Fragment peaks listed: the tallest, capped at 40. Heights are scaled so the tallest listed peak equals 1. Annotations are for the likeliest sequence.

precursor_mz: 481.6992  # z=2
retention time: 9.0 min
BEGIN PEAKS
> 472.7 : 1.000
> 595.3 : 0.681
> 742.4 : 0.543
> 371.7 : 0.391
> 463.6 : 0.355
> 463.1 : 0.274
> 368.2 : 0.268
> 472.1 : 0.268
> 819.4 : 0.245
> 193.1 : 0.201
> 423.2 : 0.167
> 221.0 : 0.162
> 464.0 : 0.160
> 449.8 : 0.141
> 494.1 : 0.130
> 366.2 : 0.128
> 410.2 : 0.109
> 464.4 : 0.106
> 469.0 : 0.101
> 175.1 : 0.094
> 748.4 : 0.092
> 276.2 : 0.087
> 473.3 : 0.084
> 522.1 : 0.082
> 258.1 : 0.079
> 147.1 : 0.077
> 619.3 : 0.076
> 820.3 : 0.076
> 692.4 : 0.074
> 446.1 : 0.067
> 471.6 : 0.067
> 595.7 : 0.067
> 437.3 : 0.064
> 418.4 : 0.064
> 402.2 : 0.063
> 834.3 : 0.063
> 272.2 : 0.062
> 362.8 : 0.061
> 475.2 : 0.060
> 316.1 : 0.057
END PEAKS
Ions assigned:
147.1  y1
193.1  a2
221.0  b2
258.1  y2-H2O
276.2  y2
362.8  y6-H2O²⁺
368.2  b3
371.7  y6²⁺
423.2  y3
469.0  b4
472.7  prec-H2O²⁺
494.1  y4
522.1  b5-H2O
595.3  y5
742.4  y6
Possible sequences:
  GYM[Oxidation]TAM[Oxidation]EK [near certain, 99%]
Mods: oxidation on M3 and oxidation on M6
Elemental formula: C39H63N9O15S2
Mass error: -4.8 ppm
Share of listed intensity explained: 58%
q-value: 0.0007
Protein: Acetohydroxy-acid reductoisomerase (AB1Y20_017061, A0AB34I7U5)
Position in protein: 483-490
Neutral mass: 961.384 Da
Order taken from the database: G1-Y2

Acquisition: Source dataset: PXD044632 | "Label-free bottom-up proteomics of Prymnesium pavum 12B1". Species of origin: Prymnesium parvum. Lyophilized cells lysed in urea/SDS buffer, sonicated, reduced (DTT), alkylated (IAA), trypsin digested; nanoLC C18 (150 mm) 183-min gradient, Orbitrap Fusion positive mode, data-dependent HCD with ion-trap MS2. Peptides were generated by digestion with trypsin. Spectra were recorded on Orbitrap Fusion using CID fragmentation. Fragments were measured at unit resolution, so match them within 0.5 m/z.